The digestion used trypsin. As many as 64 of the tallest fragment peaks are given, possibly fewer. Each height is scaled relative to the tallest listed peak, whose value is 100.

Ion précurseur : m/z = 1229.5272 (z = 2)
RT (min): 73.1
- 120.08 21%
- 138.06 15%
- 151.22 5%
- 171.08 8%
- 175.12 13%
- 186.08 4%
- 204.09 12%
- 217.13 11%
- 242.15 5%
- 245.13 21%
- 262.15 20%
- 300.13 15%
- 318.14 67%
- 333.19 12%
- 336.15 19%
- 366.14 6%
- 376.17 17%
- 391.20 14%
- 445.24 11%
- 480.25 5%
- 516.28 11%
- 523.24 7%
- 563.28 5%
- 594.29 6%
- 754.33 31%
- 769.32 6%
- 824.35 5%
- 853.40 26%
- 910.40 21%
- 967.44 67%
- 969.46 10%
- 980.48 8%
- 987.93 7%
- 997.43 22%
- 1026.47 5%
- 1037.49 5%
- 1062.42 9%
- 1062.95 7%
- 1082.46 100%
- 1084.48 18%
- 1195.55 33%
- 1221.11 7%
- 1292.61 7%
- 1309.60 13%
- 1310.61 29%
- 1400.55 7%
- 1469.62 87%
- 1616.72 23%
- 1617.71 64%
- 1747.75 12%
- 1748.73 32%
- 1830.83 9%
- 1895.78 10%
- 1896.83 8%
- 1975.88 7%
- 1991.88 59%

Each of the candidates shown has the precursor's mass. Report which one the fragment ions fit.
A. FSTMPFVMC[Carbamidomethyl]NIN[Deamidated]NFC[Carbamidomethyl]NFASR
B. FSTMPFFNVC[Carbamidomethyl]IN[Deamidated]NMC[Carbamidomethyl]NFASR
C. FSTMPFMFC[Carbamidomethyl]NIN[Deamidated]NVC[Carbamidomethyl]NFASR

C
How many b and y ions does each candidate match? 9 for A, 9 for B and 16 for C.

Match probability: 95%
Fragment matches:
* 120.08 = imm(F)
* 175.12 = y1
* 245.13 = y2-NH3
* 262.15 = y2
* 318.14 = b3-H2O
* 333.19 = y3
* 336.15 = b3
* 376.17 = int MPF
* 480.25 = y4
* 523.24 = int PFMF
* 594.29 = y5
* 754.33 = y6
* 824.35 = b7-H2O
* 853.40 = y7
* 967.44 = y8
* 987.93 = y16-NH3^2
* 1082.46 = y9
* 1195.55 = y10
* 1309.60 = y11
* 1469.62 = y12
* 1616.72 = y13
* 1747.75 = y14
* 1991.88 = y16